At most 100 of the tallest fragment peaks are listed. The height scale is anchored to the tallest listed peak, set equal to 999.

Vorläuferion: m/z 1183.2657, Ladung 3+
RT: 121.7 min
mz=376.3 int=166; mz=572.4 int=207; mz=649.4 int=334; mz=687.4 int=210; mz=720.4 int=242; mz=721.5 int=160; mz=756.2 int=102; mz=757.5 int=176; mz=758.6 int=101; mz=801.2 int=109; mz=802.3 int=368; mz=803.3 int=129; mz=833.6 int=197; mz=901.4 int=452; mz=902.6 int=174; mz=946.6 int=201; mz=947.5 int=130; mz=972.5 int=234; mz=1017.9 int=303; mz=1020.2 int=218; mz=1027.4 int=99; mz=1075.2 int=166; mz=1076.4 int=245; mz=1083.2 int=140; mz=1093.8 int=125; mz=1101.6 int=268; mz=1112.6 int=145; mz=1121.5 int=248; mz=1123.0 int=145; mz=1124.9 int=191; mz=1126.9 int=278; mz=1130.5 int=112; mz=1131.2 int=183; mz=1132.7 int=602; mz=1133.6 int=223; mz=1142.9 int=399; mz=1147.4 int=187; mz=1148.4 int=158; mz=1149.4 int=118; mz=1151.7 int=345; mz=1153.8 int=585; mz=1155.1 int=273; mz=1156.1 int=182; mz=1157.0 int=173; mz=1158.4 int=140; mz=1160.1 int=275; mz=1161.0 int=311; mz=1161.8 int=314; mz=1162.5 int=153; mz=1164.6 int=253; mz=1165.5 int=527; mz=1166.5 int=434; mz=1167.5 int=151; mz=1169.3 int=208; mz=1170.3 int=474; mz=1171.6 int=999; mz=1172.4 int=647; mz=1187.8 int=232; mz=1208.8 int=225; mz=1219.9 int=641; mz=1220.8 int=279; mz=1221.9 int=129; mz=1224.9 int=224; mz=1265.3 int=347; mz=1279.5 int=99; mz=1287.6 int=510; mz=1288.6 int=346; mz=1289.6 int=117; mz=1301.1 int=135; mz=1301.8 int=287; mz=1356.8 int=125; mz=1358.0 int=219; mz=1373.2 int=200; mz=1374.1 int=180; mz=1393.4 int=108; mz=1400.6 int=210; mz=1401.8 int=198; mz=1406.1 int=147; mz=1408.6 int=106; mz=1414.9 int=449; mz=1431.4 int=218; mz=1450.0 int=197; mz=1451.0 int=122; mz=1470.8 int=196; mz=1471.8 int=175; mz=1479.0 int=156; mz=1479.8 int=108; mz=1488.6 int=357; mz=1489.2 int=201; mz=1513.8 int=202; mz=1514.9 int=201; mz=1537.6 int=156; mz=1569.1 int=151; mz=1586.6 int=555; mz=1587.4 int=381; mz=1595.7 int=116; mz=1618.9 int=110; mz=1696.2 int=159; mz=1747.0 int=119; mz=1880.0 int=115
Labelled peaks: 376.3 is y1+ +K(+229.16), 649.4 is y4+ +TGD, 720.4 is y5+ +A, 833.6 is y6+ +L, 946.6 is y7+ +L, 1132.7 is y9+ +GE, 1219.9 is y10+ +S, 1356.8 is y11+ +H, 1618.9 is y13+ +FN(+0.98), 1017.9 is y17++, 1131.2 is y19++ +II, 1431.4 is y25++, 1488.6 is y26++ +D, 1595.7 is y28++ +VD, 572.4 is b4+, 687.4 is b5+ +D, 802.3 is b6+ +D, 901.4 is b7+ +V, 972.5 is b8+ +A, 1101.6 is b9+ +E, 1287.6 is b11+ +AD, 1400.6 is b12+ +I, 1513.8 is b13+ +I, 1165.5 is b20++, 1208.8 is b21++ +S, 1301.8 is b23++ +GE, 1358.0 is b24++ +L, 1414.9 is b25++ +L, 1586.6 is b29++, 803.3 is b6+ isotope, 902.6 is b7+ isotope, 947.5 is y7+ isotope, 1133.6 is y9+ isotope, 1220.8 is y10+ isotope, 1401.8 is b12+ isotope, 1514.9 is b13+ isotope
Ranking:
* (+229.16)-GAVDDDVAEADIISTVEFN(+0.98)HSGELLATGDK(+229.16) - fair
* (+229.16)-GAVDDDVAEADIISTVEFNHSGELLATGDK(+229.16) selected as M+1 - speculative
Deamidation and a 13C precursor both add about 1 Da.
Organism: Homo sapiens | Observed mass: 3546.775 Da

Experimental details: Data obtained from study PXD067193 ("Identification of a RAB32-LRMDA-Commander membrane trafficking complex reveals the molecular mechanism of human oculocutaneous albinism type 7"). This sample is of Homo sapiens origin. Sample conditions: material: GFP-trap pulldown from cultured cells; treatment: GFP-trap pull-down; method: TMT 10plex, high-pH fractionated, SPS-MS3, Proteome Discoverer result file. Digestion was done with trypsin. Fragmented by CID. Fragment m/z values are accurate only to about 0.5.